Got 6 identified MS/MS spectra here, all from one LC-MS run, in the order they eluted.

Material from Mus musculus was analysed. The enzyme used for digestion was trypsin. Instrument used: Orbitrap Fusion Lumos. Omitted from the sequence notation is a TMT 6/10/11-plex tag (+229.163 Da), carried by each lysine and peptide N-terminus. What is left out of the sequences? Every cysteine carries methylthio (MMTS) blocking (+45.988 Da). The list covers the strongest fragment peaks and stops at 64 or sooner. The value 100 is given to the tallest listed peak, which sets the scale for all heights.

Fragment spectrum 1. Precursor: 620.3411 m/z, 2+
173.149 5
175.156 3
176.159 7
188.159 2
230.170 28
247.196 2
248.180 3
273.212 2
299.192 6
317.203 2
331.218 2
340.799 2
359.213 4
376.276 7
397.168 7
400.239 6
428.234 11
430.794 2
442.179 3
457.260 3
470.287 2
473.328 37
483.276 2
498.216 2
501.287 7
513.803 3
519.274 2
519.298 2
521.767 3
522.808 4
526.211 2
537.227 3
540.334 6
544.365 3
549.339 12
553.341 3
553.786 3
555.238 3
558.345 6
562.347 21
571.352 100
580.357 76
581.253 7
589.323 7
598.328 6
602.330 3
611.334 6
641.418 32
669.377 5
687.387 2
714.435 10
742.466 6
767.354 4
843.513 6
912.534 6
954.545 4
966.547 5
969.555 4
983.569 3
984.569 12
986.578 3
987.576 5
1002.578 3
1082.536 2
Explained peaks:
376.276,y1 +K
473.328,y2 +P
544.365,y3 +A
641.418,y4 +P
742.466,y5 +T
843.513,y6 +T
397.168,b1 +S(ph)
498.216,b2 +T
767.354,b5 +TPA
400.239,b2-H3PO4
501.287,b3-H3PO4
581.253,b3-H2O
669.377,b5-H3PO4
571.352,precursor-H3PO4 2+
611.334,precursor-H2O 2+
230.170,cleaved tag
Plausible peptides:
  S(ph)TTPAPK	99%
Mods: phosphorylation on S1; Backbone bonds with an ion: 6 of 6; Organism: Mus musculus

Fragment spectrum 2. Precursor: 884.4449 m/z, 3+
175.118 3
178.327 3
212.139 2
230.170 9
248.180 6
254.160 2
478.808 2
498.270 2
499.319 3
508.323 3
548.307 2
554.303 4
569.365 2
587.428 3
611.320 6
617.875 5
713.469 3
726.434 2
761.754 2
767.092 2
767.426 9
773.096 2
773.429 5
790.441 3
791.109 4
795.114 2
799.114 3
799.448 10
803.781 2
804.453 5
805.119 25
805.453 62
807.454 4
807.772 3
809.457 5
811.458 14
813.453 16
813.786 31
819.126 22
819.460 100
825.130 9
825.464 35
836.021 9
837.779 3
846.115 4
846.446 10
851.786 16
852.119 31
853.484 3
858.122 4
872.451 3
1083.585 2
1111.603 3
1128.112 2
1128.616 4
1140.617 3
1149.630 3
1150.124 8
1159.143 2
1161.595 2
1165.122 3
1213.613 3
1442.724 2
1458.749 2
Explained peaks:
175.118,y1 +R
554.303,y5
807.454,y7 +PR
498.270,y9 2+ +ST
611.320,y11 2+ +PE
587.428,b1 +K
811.458,b3 +GS(ph)
548.307,b6 2+ +GAR
254.160,y2-H2O
790.441,y7-NH3
1458.749,y14-H3PO4
713.469,b3-H3PO4
499.319,b6-H3PO4 2+
851.786,precursor-H3PO4 3+
230.170,cleaved tag
852.119,precursor-H3PO4 3+ isotope
Plausible peptides:
  KGS(ph)GARPAS(ph)PESTPRPGQPR	90%
Mods: phosphorylation on S3 and phosphorylation on S9; Backbone bonds with an ion: 8 of 19; Organism: Mus musculus

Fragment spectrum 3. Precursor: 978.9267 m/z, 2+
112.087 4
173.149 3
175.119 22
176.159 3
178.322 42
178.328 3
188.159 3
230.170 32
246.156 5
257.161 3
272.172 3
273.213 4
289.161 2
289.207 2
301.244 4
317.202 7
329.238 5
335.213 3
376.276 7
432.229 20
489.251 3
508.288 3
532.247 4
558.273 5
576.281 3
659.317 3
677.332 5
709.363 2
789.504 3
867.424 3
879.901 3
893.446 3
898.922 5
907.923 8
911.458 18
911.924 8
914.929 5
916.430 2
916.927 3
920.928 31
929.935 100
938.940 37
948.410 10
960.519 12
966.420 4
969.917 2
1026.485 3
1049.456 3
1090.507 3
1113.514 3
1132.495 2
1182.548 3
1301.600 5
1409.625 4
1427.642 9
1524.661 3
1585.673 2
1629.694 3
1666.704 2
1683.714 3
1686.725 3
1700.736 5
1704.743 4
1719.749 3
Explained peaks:
175.119,y1 +R
508.288,y4 +SFV
709.363,y6 +SN
911.458,y8 +TT
1026.485,y9 +D
1113.514,y10 +S
317.202,b1 +S
432.229,b2 +D
489.251,b3 +G
576.281,b4 +S
677.332,b5 +T
257.161,y2-NH3
893.446,y8-H2O
1182.548,y11-H3PO4
1427.642,y14-H3PO4
558.273,b4-H2O
659.317,b5-H2O
948.410,b8-H3PO4
1049.456,b9-H3PO4
1585.673,b14-H3PO4
289.207,a1
929.935,precursor-H3PO4 2+
969.917,precursor-H2O 2+
112.087,R-NH3 immonium
230.170,cleaved tag
Plausible peptides:
  SDGSTS(ph)SDTTSNSFVR	85%
  SDGS(ph)TSSDTTSNSFVR	5%
These differ only in where the modification sits.
Mods: phosphorylation on S6; Backbone bonds with an ion: 11 of 15

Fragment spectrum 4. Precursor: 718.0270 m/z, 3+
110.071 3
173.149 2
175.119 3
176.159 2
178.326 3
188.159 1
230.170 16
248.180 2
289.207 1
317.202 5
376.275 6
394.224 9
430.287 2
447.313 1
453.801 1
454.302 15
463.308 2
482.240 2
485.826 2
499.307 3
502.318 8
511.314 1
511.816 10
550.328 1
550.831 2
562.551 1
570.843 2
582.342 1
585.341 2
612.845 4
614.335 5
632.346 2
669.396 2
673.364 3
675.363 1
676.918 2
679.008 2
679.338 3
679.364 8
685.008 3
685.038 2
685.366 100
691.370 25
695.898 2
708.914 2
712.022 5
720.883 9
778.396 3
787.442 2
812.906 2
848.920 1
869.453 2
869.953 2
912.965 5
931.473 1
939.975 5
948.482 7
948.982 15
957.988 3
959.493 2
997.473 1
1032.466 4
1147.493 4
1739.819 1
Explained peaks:
376.275,y1 +K
463.308,y2 +S
454.302,y4 2+ +SK
511.816,y5 2+ +D
612.845,y7 2+ +SD
720.883,y9 2+ +SE
778.396,y10 2+ +D
317.202,b1 +S
430.287,b2 +L
812.906,y11-H3PO4 2+
869.453,y12-H3PO4 2+
499.307,b3-H3PO4
614.335,b4-H3PO4
1032.466,b8-H3PO4
1147.493,b9-H3PO4
289.207,a1
685.366,precursor-H3PO4 3+
712.022,precursor-H2O 3+
230.170,cleaved tag
869.953,y12-H3PO4 2+ isotope
Plausible peptides:
  SLS(ph)DSESDDSKSK	95%
  SLSDS(ph)ESDDSKSK	5%
These differ only in where the modification sits.
Mods: phosphorylation on S3; Backbone bonds with an ion: 9 of 12; Organism: Mus musculus

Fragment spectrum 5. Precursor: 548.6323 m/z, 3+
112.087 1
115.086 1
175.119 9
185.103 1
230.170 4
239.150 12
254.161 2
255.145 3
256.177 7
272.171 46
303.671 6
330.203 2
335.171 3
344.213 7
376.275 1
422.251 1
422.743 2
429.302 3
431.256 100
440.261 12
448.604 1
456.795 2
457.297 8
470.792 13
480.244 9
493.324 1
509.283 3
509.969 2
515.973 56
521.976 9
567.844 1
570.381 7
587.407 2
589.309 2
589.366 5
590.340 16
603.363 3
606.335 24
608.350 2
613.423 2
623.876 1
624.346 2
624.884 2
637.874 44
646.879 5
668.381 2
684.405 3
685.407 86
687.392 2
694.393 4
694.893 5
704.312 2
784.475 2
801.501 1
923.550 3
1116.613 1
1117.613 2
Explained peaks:
175.119,y1 +R
272.171,y2 +P
704.312,y6
480.244,y8 2+ +VR
344.213,b1 +N
457.297,b2 +I
570.381,b3 +L
685.407,b4 +D
784.475,b5 +V
470.792,b6 2+ +R
567.844,b8 2+ +PP
603.363,b9 2+ +A
254.161,y2-H2O
255.145,y2-NH3
509.283,y5-H3PO4
606.335,y6-H3PO4
303.671,y6-H3PO4 2+
431.256,y8-H3PO4 2+
668.381,b4-NH3
923.550,b6-NH3
637.874,b10-H3PO4 2+
429.302,a2
515.973,precursor-H3PO4 3+
256.177,internal VR
422.251,internal RPPA
112.087,R-NH3 immonium
230.170,cleaved tag
Plausible peptides:
  NILDVRPPAS(ph)PR	99%
Mods: phosphorylation on S10; Backbone bonds with an ion: 10 of 11; Organism: Mus musculus

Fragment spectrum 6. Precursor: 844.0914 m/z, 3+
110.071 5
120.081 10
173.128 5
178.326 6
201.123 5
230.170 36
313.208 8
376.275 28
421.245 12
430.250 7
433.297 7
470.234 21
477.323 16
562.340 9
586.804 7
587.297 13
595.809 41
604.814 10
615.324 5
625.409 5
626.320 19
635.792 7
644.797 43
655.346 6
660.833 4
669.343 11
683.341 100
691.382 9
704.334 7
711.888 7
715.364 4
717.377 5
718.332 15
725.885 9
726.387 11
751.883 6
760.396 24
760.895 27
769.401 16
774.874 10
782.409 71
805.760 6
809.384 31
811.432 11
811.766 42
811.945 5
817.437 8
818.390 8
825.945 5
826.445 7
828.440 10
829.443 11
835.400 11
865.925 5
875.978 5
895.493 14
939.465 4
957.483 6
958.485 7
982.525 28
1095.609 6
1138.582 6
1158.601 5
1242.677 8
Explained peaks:
376.275,y1 +K
477.323,y2 +T
626.320,y3 +C
683.341,y4 +G
782.409,y5 +V
895.493,y6 +I
982.525,y7 +S
1095.609,y8 +L
1242.677,y9 +F
939.465,b5
470.234,b5 2+
644.797,b8 2+ +FSD
718.332,b9 2+ +F
774.874,b10 2+ +L
818.390,b11 2+ +S
625.409,b3-H3PO4
313.208,b3-H3PO4 2+
421.245,b5-H3PO4 2+
595.809,b8-H3PO4 2+
635.792,b8-H2O 2+
669.343,b9-H3PO4 2+
725.885,b10-H3PO4 2+
769.401,b11-H3PO4 2+
809.384,b11-H2O 2+
825.945,b12-H3PO4 2+
865.925,b12-H2O 2+
811.432,precursor-H3PO4 3+
173.128,internal LS-CO
201.123,internal LS
120.081,F immonium
230.170,cleaved tag
726.387,b10-H3PO4 2+ isotope
826.445,b12-H3PO4 2+ isotope
Plausible peptides:
  RRT(ph)TDFSDFLSIVGCTK	95%
Mods: phosphorylation on T3; Backbone bonds with an ion: 10 of 16; Organism: Mus musculus